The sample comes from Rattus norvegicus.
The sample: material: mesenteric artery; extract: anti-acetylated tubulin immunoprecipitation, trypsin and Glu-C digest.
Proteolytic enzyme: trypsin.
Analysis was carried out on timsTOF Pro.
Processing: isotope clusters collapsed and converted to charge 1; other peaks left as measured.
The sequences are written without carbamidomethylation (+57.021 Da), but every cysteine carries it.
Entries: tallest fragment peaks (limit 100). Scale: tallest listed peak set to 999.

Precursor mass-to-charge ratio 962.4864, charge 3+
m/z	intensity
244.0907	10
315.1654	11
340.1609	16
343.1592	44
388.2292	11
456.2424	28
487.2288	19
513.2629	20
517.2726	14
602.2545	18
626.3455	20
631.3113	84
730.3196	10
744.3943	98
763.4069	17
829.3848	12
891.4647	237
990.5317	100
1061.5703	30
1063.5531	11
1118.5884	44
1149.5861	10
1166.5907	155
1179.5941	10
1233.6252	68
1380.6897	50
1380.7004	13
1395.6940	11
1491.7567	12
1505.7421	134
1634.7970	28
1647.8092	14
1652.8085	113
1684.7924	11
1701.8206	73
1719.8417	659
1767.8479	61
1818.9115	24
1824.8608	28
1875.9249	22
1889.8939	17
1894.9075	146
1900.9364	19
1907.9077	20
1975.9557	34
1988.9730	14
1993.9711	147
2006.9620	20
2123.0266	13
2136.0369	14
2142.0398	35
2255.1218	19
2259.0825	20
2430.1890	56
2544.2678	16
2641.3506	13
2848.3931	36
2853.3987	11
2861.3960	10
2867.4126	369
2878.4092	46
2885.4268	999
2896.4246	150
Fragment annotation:
388.2292,y3 +NVR
517.2726,y4 +E
631.3113,y5 +N
744.3943,y6 +I
891.4647,y7 +F
990.5317,y8 +V
1061.5703,y9 +A
1118.5884,y10 +G
1719.8417,y15
1818.9115,y16 +V
1875.9249,y17 +G
2123.0266,y19 +W[Trp->Kynurenin]G
2430.1890,y22 +GIH
244.0907,b2 +NE
343.1592,b3 +V
456.2424,b4 +I
513.2629,b5 +G
626.3455,b6 +I
763.4069,b7 +H
1166.5907,b11
1767.8479,b16
1824.8608,b17 +G
2142.0398,b20 +AVF
2255.1218,b21 +I
1701.8206,y15-H2O
315.1654,a3
2885.4268,prec
602.2545,int(PNEFN)
Peptide: NEVIGIHW[Trp->Kynurenin]GGVPNEFNGAVFINENVR (confidence 0.85)
PTMs: oxidation to kynurenine on W8 | Molecular formula: C129H193N37O39 | Mass error: +4.1 ppm | Explained intensity: 64% | Backbone bonds with an ion: 17 of 25 | From protein: Glutamyl endopeptidase (sspA, P0C1U8) | Order not fixed by the main ion series: N1-E2, W8-G9, P12-N16, N24-R26